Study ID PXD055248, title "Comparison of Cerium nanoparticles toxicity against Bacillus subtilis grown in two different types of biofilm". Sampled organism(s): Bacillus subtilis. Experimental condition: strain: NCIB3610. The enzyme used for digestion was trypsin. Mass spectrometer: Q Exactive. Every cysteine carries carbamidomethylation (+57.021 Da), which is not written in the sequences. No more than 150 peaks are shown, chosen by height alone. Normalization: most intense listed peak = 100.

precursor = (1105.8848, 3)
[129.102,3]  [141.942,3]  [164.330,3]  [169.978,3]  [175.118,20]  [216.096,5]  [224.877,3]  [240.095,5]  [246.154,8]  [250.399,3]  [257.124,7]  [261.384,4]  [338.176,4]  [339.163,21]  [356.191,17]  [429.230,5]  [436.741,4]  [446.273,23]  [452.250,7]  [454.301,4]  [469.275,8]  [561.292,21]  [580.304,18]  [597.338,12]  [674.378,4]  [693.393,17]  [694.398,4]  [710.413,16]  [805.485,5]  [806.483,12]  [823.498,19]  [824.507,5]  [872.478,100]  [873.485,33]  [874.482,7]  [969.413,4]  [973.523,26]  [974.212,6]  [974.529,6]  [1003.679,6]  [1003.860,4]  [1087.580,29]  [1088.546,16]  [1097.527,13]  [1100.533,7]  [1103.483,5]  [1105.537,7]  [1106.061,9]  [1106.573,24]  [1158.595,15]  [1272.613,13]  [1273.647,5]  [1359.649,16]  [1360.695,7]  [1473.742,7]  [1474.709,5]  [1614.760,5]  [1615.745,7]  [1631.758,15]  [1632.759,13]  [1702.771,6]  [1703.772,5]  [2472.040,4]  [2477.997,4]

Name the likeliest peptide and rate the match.
QQVLQLLGSNETGSSAAGTNSNANTPTLDSLAR (0.99)

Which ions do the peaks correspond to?
y1 175.12
internal-TN 216.10
b2-NH3 240.10
y2 246.15
b2 257.12
b3-H2O 338.18
b3-NH3 339.16
b3 356.19
internal-LDSL 429.23
y8++ 436.74
y4 446.27
b4-NH3 452.25
internal-VLQL 454.30
b4 469.28
y5 561.29
b5-NH3 580.30
b5 597.34
y6 674.38
b6-NH3 693.39
b6-NH3 13C 694.40
b6 710.41
b7-H2O 805.49
b7-NH3 806.48
b7 823.50
b7 13C 824.51
y8 872.48
y8 13C 873.49
y8 13C2 874.48
y9 973.52
y9 13C 974.53
y10 1087.58
y11 1158.60
y14 1473.74
y16-NH3 1614.76

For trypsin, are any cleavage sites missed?
No, none.